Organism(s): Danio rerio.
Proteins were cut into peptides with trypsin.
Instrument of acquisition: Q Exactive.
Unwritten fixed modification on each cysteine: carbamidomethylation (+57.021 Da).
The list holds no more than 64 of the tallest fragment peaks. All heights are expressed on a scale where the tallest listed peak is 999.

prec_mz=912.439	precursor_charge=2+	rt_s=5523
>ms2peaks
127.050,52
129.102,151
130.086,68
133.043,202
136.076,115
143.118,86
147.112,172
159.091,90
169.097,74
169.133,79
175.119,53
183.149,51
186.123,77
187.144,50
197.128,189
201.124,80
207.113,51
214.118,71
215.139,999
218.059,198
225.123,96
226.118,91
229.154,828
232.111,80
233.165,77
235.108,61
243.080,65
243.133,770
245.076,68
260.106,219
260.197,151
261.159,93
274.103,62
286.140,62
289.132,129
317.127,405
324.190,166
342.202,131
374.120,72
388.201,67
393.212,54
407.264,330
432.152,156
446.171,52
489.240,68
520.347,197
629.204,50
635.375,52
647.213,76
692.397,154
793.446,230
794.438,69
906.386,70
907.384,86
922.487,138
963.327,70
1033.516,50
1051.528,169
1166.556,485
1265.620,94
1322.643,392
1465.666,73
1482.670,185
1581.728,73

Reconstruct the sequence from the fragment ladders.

A precursor at m/z 912.439 with charge 2+ means a neutral mass of 1822.863 Da.

The y ladder begins at 19.018 (water plus a proton) and is read from the C-terminus:
y1 147.112: +128.094 = K
y2 260.197: +113.085 = L/I
y3 407.264: +147.067 = F
y4 520.347: +113.083 = L/I
y5 635.375: +115.028 = D
y6 692.397: +57.022 = G
y7 793.446: +101.049 = T
y8 922.487: +129.041 = E
y9 1051.528: +129.041 = E
y10 1166.556: +115.028 = D
y11 1265.620: +99.064 = V
y12 1322.643: +57.023 = G
y13 1482.670: +160.027 = C(+57.02)
End of the y ladder to MH+: 341.20 = a gap (residues unknown)

The b ladder begins at 1.007 (a proton) and is read from the N-terminus:
b2 243.133: +242.126 = a gap that may be E + L/I, or K + N (this step gives no order)
b3 342.202: +99.069 = V

Together the steps give [242.126 Da]VCGVDEETGDLFLK, with each open stretch written as its mass. Mass does not tell L from I, so L stands for either.

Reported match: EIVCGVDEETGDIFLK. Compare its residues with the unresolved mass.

242.126 = EI (calculated 242.127)
Calculated mass 1822.866 Da; observed 1822.863 Da.

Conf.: high, 99%
Peak identities:
147.112 → y1 +K
260.197 → y2 +L
407.264 → y3 +F
520.347 → y4 +I
635.375 → y5 +D
692.397 → y6 +G
793.446 → y7 +T
922.487 → y8 +E
1051.528 → y9 +E
1166.556 → y10 +D
1265.620 → y11 +V
1322.643 → y12 +G
1482.670 → y13 +C
243.133 → b2 +EI
342.202 → b3 +V
129.102 → y1-H2O
130.086 → y1-NH3
1033.516 → y9-H2O
225.123 → b2-H2O
324.190 → b3-H2O
215.139 → a2
218.059 → int. CG
232.111 → int. VC-CO
233.165 → int. IF-CO
245.076 → int. DE
260.106 → int. VC
261.159 → int. IF
274.103 → int. TGD
286.140 → int. GDI
317.127 → int. VCG
374.120 → int. DEE
432.152 → int. CGVD
133.043 → imm(C(cam))